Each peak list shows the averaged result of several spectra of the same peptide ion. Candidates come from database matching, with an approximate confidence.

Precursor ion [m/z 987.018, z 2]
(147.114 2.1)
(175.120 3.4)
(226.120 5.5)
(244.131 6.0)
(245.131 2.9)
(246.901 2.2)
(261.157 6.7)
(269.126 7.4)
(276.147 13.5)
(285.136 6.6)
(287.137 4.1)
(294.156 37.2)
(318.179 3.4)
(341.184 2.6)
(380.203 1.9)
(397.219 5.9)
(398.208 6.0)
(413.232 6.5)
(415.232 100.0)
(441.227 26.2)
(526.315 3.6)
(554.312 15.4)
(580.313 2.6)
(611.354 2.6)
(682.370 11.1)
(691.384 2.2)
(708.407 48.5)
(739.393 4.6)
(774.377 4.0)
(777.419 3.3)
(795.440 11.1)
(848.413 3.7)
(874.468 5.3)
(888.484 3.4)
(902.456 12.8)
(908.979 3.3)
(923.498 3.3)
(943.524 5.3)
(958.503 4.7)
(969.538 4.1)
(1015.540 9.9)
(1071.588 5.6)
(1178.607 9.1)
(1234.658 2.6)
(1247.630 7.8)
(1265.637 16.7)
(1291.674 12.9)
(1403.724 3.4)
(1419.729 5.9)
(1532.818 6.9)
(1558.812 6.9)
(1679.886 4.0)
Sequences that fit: {"GVHFLQGYLYSPPVPGNK": 0.99}
Formula: C94H137N23O24
Share of listed intensity explained: 89%
Cleavages seen: 15 of 17
Source protein: Cyclic di-GMP phosphodiesterase PdeL (pdeL, P21514)
Stretches of unproven order: G1-V2, P13-V14
Annotation:
147.114,y1
261.157,y2
318.179,y3
415.232,y4
611.354,y6
708.407,y7
795.440,y8
958.503,y9
1071.588,y10
1234.658,y11
1291.674,y12
1419.729,y13
1532.818,y14
1679.886,y15
908.979,y16²⁺
294.156,b3
441.227,b4
554.312,b5
682.370,b6
739.393,b7
902.456,b8
1015.540,b9
1178.607,b10
1265.637,b11
1558.812,b14
244.131,y2-NH3
397.219,y4-H2O
398.208,y4-NH3
691.384,y7-NH3
276.147,b3-H2O
1247.630,b11-H2O
413.232,a4
526.315,a5
874.468,a8
269.126,internal-PGN
285.136,internal-HF

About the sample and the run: The origin of the sample is Escherichia coli. Precursor fragmentation: HCD.